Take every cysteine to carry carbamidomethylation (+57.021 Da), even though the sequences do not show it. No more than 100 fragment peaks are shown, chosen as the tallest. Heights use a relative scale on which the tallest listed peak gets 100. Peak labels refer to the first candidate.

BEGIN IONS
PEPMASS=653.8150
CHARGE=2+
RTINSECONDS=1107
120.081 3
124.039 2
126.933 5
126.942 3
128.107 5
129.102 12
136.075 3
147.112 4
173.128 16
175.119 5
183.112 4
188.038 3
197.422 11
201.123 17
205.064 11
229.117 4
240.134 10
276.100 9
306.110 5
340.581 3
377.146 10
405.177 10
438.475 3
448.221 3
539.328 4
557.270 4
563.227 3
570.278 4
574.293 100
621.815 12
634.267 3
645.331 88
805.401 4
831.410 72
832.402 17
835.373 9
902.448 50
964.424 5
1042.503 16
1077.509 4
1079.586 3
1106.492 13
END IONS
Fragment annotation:
  175.12 y1
  574.29 y5
  645.33 y6
  831.41 y7
  902.45 y8
  201.12 b2
  405.18 b4
  557.27 y5-NH3
  1042.50 y10-CH4SO
  183.11 b2-H2O
  240.13 b3-H2O
  173.13 a2
  621.82 precursor-CH4SO++
  205.06 internal-GM[Oxidation]
  276.10 internal-GM[Oxidation]A
  306.11 internal-TGM[Oxidation]
  377.15 internal-TGM[Oxidation]A
Possible peptides:
* VTGM[Oxidation]AWAPTSNR (99%)
Elemental formula: C55H87N17O18S; Monoisotopic mass: 1305.6136 Da; Share of listed intensity explained: 77%; Bond coverage: 6 of 11; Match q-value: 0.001; Precursor neutral mass: 1305.615 Da; Order not shown by the fragments: V1-T2, G3-M4, P8-N11

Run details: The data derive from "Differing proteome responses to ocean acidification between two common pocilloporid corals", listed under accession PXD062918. Species: Stylophora pistillata. Recorded for this sample: material: whole body tissue; treatment: seawater pCO2 ~940 ppm; time: 62 days; medium: seawater at 28 C; method: Q Exactive HF, label-free. Proteolysis was carried out with trypsin. Fragment ions were generated by HCD.